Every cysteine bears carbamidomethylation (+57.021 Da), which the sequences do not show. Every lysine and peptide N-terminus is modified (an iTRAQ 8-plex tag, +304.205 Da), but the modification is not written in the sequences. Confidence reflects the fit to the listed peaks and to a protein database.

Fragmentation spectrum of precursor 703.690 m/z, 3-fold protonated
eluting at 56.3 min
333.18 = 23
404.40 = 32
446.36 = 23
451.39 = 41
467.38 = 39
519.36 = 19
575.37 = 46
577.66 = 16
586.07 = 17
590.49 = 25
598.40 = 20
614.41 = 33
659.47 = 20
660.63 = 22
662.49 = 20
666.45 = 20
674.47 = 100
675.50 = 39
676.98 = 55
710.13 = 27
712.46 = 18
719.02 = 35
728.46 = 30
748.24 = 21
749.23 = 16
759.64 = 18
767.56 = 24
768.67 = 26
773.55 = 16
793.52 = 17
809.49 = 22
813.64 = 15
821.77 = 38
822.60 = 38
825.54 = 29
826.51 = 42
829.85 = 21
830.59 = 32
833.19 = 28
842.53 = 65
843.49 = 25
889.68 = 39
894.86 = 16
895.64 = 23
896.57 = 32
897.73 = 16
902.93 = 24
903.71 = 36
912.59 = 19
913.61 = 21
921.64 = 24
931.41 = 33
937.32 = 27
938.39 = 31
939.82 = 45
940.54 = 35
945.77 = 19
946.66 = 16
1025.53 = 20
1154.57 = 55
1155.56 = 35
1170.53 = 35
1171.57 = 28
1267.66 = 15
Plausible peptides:
  VDFTEEEINNM[+31.9898]K	high
Modified residues: dioxidation on M11; Chemical formula: C76[13C]14H145N21[15N]2O32S; Calculated mass: 2108.0557 Da; Bonds covered: 11 of 11; Protein: IQ motif containing GTPase activating protein 1 (Iqgap1, A0A8I6AJK7); Observed mass: 2108.048 Da
Labelled peaks: 451.39: y1, 614.41: y2, 728.46: y3, 842.53: y4, 404.40: b1, 519.36: b2, 666.45: b3, 767.56: b4, 896.57: b5, 1025.53: b6, 1154.57: b7, 1267.66: b8, 829.85: b11²⁺, 598.40: y7-H2O²⁺, 843.49: y4 iso1, 897.73: b5 iso1, 1155.56: b7 iso1

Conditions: The biological source of the sample is Rattus rattus. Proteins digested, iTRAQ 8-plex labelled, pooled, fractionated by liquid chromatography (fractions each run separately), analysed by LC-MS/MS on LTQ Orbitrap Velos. Sample conditions: material: INS-1E insulinoma cells; strain: INS-1E. Peptides were generated by digestion with trypsin. MS instrument: LTQ Orbitrap Velos | fragmentation: CID. MS2 resolution: low (0.5 m/z tolerance).